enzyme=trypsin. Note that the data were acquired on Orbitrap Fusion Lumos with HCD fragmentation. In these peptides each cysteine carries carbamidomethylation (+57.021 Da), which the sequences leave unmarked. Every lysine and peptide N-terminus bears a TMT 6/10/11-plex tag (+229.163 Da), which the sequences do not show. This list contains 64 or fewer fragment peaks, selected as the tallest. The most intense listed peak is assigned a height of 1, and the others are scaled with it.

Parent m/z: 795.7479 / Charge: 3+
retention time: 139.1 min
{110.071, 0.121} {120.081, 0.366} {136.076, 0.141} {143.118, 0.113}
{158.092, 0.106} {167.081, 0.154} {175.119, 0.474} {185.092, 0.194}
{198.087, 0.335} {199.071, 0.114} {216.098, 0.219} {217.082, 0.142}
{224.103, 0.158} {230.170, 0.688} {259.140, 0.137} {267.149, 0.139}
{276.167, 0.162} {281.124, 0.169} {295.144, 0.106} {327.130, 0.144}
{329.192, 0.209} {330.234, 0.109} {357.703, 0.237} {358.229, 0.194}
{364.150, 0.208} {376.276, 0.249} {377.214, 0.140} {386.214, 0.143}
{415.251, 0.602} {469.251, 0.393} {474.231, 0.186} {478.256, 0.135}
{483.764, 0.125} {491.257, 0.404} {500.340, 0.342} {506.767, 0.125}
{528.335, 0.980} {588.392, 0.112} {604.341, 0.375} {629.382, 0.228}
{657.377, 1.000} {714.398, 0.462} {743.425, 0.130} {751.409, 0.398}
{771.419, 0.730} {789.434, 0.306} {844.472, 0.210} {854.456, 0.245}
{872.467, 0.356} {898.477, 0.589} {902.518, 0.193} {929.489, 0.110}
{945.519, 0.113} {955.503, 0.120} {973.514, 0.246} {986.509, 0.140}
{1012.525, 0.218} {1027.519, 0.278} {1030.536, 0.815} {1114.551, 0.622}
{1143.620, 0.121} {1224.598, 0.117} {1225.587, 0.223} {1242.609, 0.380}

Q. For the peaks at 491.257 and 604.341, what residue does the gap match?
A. Gap of 113.084 observed, consistent with residue mass 113.084 for leucine or isoleucine (L/I).

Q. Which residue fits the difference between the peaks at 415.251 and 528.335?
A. A difference of 113.084 is observed; it matches leucine or isoleucine (L/I), residue mass 113.084.

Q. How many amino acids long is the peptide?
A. A total of 21 residues.

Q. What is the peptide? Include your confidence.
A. GAGLEGGTTGIQSEFFINTTR
Confidence: firm, 99%

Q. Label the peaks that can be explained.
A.
ion	m/z
immonium F	120.081
y1-17	158.092
y1	175.119
int(QS-18)	198.087
int(SE-18)	199.071
int(QS)	216.098
int(SE)	217.082
intact tag	230.170
y2-17	259.140
int(FF-28)	267.149
y2	276.167
int(FF)	295.144
a2	330.234
b2	358.229
int(SEF)	364.150
y3	377.214
b3	415.251
y4-17	474.231
y4	491.257
a4	500.340
b4	528.335
y5	604.341
a5	629.382
b5	657.377
b6	714.398
a7	743.425
y6	751.409
b7	771.419
a8	844.472
b8-18	854.456
b8	872.467
y7	898.477
a9	945.519
b9-18	955.503
b9	973.514
b10-18	1012.525
y8	1027.519
b10	1030.536
y9	1114.551
b11	1143.620
y10-18	1224.598
y10-17	1225.587
y10	1242.609

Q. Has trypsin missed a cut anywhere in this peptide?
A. Zero.

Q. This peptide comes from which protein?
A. Filamin-B isoform 2 (A0A480YXA1), residues 2439 to 2459; it is shared, with other genes numbering 4.

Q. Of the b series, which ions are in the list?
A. b2, b3, b4, b5, b6, b7, b8, b9, b10 and b11.